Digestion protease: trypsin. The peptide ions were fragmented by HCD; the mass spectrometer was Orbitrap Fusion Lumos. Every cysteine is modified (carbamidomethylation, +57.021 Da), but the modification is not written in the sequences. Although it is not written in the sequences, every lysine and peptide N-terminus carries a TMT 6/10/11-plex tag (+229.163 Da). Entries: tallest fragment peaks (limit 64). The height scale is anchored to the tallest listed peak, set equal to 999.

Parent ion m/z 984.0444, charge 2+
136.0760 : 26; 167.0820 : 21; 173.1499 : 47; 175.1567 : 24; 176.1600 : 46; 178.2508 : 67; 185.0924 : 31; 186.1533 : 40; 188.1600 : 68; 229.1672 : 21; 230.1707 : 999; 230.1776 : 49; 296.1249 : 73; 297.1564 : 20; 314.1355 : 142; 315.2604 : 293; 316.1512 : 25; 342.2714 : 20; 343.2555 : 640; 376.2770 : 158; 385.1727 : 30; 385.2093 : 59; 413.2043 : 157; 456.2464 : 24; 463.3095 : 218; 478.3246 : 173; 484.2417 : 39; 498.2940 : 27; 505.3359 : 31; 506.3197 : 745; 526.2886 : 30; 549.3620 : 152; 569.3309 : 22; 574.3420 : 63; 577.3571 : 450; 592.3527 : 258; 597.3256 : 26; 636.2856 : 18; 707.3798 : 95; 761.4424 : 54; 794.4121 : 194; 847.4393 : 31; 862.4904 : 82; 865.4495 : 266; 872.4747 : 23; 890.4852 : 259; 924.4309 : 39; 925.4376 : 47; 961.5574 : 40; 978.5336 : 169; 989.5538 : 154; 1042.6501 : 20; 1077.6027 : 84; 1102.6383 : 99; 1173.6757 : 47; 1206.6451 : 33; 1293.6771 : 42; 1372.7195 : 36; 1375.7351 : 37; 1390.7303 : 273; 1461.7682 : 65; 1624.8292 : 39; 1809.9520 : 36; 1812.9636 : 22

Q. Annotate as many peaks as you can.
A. 376.2770 (y1), 463.3095 (y2), 592.3527 (y3), 707.3798 (y4), 794.4121 (y5), 865.4495 (y6), 978.5336 (y7), 1077.6027 (y8), 1206.6451 (y9), 1293.6771 (y10), 1390.7303 (y11), 1461.7682 (y12), 1624.8292 (y13), 343.2555 (b1), 506.3197 (b2), 577.3571 (b3), 761.4424 (b5), 890.4852 (b6), 989.5538 (b7), 1102.6383 (b8), 1173.6757 (b9), 1375.7351 (b11), 574.3420 (y3-H2O), 847.4393 (y6-H2O), 1372.7195 (y11-H2O), 872.4747 (b6-H2O), 315.2604 (a1), 478.3246 (a2), 549.3620 (a3), 862.4904 (a6), 961.5574 (a7), 167.0820 (internal PS-H2O), 185.0924 (internal PS), 296.1249 (internal PSE-H2O), 314.1355 (internal PSE), 316.1512 (internal SEV), 385.1727 (internal APSE), 413.2043 (internal PSEV), 526.2886 (internal PSEVI), 597.3256 (internal PSEVIA), 136.0760 (Y immonium), 230.1707 (tag ion)

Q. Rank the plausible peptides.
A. LYAPSEVIASN(deam)ESK
Confidence in the match: 99%
Next best: none

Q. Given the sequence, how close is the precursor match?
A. By calculation the m/z is 984.0405, which means an error of +4.0 ppm.

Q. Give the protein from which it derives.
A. Putative cell wall binding repeat 2-containing protein (Dhaf_4483, B8FWI6), residues 631 to 644.

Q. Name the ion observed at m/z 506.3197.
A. m/z 506.3197 is b2: the first 2 residues (LY), charge 1+.